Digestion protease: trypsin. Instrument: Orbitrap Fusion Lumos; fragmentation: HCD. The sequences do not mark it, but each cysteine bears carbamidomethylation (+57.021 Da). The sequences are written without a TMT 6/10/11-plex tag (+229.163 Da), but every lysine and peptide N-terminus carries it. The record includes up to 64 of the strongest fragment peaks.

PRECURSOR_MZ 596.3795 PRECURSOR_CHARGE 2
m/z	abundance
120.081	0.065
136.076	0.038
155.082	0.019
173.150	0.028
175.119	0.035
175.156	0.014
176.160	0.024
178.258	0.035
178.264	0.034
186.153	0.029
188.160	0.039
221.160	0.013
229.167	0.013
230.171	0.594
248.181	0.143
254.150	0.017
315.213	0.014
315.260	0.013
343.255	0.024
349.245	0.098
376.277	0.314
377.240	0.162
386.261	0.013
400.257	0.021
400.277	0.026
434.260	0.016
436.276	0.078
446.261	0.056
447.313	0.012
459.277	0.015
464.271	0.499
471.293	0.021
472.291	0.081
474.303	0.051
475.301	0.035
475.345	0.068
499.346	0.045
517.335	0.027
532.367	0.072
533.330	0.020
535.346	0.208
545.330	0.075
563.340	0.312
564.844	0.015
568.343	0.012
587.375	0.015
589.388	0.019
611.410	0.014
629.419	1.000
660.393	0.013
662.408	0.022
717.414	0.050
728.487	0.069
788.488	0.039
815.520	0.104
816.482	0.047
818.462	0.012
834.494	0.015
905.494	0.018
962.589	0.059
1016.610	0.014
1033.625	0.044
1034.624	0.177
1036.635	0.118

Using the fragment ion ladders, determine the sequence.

The precursor appears at m/z 596.3795 with charge 2+; its neutral mass is 1190.744 Da.

The y series is read from the C-terminus and starts from water plus a proton (19.018):
y1 376.277: +357.259 = K(+229.16)
y2 475.345: +99.068 = V
y3 532.367: +57.022 = G
y4 629.419: +97.052 = P
y5 728.487: +99.068 = V
y6 815.520: +87.033 = S
Whole peptide (MH+) minus the last y ion: 376.23 = F with the terminal +229.16

The b ladder begins at 1.007 (a proton) and is read from the N-terminus:
b1 377.240: +376.233 = F with the terminal +229.16
b2 464.271: +87.031 = S
b3 563.340: +99.069 = V
b4 660.393: +97.053 = P
b5 717.414: +57.021 = G
b6 816.482: +99.068 = V
Step from the last b ion to MH+ less water: 357.26 = K(+229.16)

Spectrum assigned to FSVPGVK (calc. 1190.743 Da).

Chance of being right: 0.99
Matched peaks: 120.081 [imm F], 155.082 [PG internal], 230.171 [cleaved tag], 254.150 [VPG internal], 315.213 [y4++], 349.245 [a1], 376.277 [y1], 377.240 [b1], 436.276 [a2], 446.261 [b2-H2O], 464.271 [b2], 475.345 [y2], 532.367 [y3], 535.346 [a3], 545.330 [b3-H2O], 563.340 [b3], 587.375 [precursor-H2O++], 611.410 [y4-H2O], 629.419 [y4], 660.393 [b4], 717.414 [b5], 728.487 [y5], 788.488 [a6], 815.520 [y6], 816.482 [b6]